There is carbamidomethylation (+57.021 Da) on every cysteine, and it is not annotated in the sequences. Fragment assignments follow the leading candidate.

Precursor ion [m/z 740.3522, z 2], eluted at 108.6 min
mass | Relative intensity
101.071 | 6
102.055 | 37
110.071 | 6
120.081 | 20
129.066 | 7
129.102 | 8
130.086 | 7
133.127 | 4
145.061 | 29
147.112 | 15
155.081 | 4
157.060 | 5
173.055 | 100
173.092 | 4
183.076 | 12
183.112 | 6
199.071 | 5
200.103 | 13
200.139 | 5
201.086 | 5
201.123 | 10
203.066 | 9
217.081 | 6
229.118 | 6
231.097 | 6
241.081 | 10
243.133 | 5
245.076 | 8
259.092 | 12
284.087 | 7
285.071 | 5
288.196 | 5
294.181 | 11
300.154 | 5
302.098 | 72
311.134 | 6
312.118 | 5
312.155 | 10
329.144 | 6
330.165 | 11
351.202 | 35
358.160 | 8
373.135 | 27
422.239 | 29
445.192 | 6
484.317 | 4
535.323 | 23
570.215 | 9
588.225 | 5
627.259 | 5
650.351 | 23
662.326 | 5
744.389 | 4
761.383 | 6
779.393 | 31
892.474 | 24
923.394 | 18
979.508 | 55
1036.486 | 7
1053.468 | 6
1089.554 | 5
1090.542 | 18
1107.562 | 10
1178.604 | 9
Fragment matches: y1 +K = 147.112, y2 +F = 294.181, y3 +G = 351.202, y4 +A = 422.239, y5 +L = 535.323, y6 +D = 650.351, y7 +E = 779.393, y8 +L = 892.474, y9 +S = 979.508, y10 +Q = 1107.562, y11 +A = 1178.604, b1 +[+43.0058]-E = 173.055, b2 +E = 302.098, b3 +A = 373.135, b5 +QS = 588.225, y1-H2O = 129.102, y1-NH3 = 130.086, y7-H2O = 761.383, y10-H2O = 1089.554, y10-NH3 = 1090.542, b2-H2O = 284.087, b5-H2O = 570.215, a1 = 145.061, int AG = 129.066, int EA-CO = 173.092, int EA-H2O = 183.076, int SL-H2O = 183.112, int AQ = 200.103, int EA = 201.086, int SL = 201.123, int ED-CO = 217.081, int DL = 229.118, int LE = 243.133, int ED = 245.076, int DLA = 300.154, int EAQ-H2O = 311.134, int SLE-H2O = 312.155, int EAQ = 329.144, int SLE = 330.165, int LED = 358.160, int SLED = 445.192, imm. Q = 101.071, imm. E = 102.055, imm. F = 120.081
Best hit: [+43.0058]-EEAQSLEDLAGFK - 0.99
Formula: C63H98N16O25; Calculated monoisotopic mass: 1478.6889 Da; Explained intensity: 85%; Bond coverage: 12 of 12; Precursor neutral mass: 1478.690 Da; Residues the ladder does not order: none

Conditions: Sample species: Homo sapiens. Peptides were produced with trypsin as the protease. Fragmentation technique: HCD.